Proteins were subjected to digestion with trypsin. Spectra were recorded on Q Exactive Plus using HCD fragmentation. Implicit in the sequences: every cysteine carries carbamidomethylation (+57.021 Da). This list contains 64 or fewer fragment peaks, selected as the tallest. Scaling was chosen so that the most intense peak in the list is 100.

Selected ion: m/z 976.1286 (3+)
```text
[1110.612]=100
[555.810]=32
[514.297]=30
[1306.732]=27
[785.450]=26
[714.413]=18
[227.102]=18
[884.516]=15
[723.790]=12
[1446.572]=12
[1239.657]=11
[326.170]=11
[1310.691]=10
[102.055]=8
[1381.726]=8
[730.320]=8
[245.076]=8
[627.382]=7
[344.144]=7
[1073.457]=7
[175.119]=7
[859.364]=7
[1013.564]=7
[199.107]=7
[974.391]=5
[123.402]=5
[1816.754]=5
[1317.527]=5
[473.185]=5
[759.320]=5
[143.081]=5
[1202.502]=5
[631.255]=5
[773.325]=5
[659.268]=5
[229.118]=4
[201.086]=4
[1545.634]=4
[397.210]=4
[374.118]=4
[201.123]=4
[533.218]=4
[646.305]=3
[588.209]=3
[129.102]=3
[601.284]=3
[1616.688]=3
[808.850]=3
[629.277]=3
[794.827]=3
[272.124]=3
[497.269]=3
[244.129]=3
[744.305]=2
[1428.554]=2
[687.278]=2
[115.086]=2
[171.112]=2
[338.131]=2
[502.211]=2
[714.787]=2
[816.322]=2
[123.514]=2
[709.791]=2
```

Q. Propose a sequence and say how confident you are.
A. DKEEEVEDVEDEVAAEPEVASLPLER (confidence 0.99)

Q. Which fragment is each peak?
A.
1110.612 → y10
555.810 → y10^2+
514.297 → y4
785.450 → y7
714.413 → y6
227.102 → b2-NH3
884.516 → y8
723.790 → b12^2+
1446.572 → b12
1239.657 → y11
326.170 → int(PEV)
1310.691 → y12
102.055 → immonium E
1381.726 → y13
730.320 → b6
245.076 → int(ED)
627.382 → y5
344.144 → int(VED)
1073.457 → b9
175.119 → y1
859.364 → b7
1013.564 → y9
974.391 → b8
1816.754 → b16
1317.527 → b11
473.185 → int(EVED)
143.081 → int(AA)
1202.502 → b10
631.255 → b5
773.325 → b13^2+
659.268 → b11^2+
229.118 → int(EV)
201.086 → int(AE)
1545.634 → b13
397.210 → int(PEVA)
374.118 → int(EDE)
201.123 → int(SL)
1616.688 → b14
272.124 → int(AAE)
497.269 → y4-NH3
244.129 → b2
1428.554 → b12-H2O
115.086 → int(AA-CO)
171.112 → int(VA)
502.211 → b4
714.787 → b12-H2O^2+

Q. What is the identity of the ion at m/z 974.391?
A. mz=974.391; ion=b8; description=the first 8 residues (DKEEEVED), charge 1+

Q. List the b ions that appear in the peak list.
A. b2, b4, b5, b6, b7, b8, b9, b10, b11, b12, b13, b14 and b16.

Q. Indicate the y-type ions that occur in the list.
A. y1, y4, y5, y6, y7, y8, y9, y10, y11, y12 and y13.